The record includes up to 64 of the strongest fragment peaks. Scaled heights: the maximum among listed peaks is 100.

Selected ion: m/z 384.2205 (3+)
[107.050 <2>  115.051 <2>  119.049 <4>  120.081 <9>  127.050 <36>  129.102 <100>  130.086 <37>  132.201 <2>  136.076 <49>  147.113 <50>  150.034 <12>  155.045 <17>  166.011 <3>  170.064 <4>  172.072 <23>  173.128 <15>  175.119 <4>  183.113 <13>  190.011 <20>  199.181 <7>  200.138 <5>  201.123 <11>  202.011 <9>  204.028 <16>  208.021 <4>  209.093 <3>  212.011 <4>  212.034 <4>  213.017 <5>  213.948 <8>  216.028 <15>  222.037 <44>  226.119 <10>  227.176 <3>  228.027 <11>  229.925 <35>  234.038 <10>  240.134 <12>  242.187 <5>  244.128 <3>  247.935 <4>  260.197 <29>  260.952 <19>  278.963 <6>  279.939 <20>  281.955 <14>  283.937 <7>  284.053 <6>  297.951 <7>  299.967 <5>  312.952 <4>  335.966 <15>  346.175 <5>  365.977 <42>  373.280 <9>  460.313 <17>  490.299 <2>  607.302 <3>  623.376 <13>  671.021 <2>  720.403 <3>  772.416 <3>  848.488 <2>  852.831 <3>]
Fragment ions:
m/z 129.102: y1-H2O
m/z 130.086: y1-NH3
m/z 136.076: Y immonium
m/z 147.113: y1
m/z 155.045: b2-NH3
m/z 172.072: b2
m/z 242.187: y2-H2O
m/z 260.197: y2
m/z 346.175: b6++
m/z 373.280: y3
m/z 460.313: y4
m/z 490.299: y8++
m/z 623.376: y5
m/z 848.488: y7-H2O
Peptide matches: {"GNLDKYSLLK": "very high"}
Chemical formula: C52H87N13O16
Calculated mass: 1149.6394 Da
Precursor mass error: +0.3 ppm
Backbone bonds with an ion: 6 of 9
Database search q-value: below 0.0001
Species: Bacillus subtilis
Neutral mass: 1149.640 Da

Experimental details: The sample is from Bacillus subtilis subsp. subtilis str. 168. Protease used: trypsin. Recorded on Q Exactive.